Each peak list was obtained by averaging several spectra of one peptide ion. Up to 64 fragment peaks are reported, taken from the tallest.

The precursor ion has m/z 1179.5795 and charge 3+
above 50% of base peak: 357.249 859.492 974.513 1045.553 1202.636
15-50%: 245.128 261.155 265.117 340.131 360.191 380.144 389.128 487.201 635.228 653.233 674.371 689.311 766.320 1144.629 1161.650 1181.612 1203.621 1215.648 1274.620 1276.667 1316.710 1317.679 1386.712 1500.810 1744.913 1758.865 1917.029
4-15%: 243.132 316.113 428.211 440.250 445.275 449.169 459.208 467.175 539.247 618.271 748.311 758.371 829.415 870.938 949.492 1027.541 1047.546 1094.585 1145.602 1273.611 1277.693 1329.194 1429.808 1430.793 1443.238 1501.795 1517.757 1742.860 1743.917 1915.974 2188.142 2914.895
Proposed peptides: {"TYDSADLN[Deamidated]GGNLQTGLTAGGEALTAVAN[Deamidated]GKTTDPLK": "tentative, 50%", "TYDSADLNGGN[Deamidated]LQTGLTAGGEALTAVAN[Deamidated]GKTTDPLK": "tentative, 40%"}
The peaks do not settle the modification site.
Protein: Flagellin (fliC, P04949) | Residues: 377-412 | Taxon: Escherichia coli
Marked peaks, taking the likeliest candidate: y3+ 357.249, y6+ 674.371, y8+ 859.492, y9+ 974.513, y10+ 1045.553, y11+ 1144.629, y12+ 1215.648, y13+ 1316.710, y14+ 1429.808, y15+ 1500.810, y18+ 1743.917, y20+ 1915.974, b2+ 265.117, b3+ 380.144, b4+ 467.175, b6+ 653.233, b7+ 766.320, y10-H2O+ 1027.541, y20-H2O++ 949.492, b4-H2O+ 449.169, b6-H2O+ 635.228, b7-H2O+ 748.311, internal DSAD 389.128, y14+ M+1 1430.793, y15+ M+1 1501.795, y18+ M+1 1744.913

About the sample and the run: Sampled organism(s): Escherichia coli. Fragmentation technique: HCD.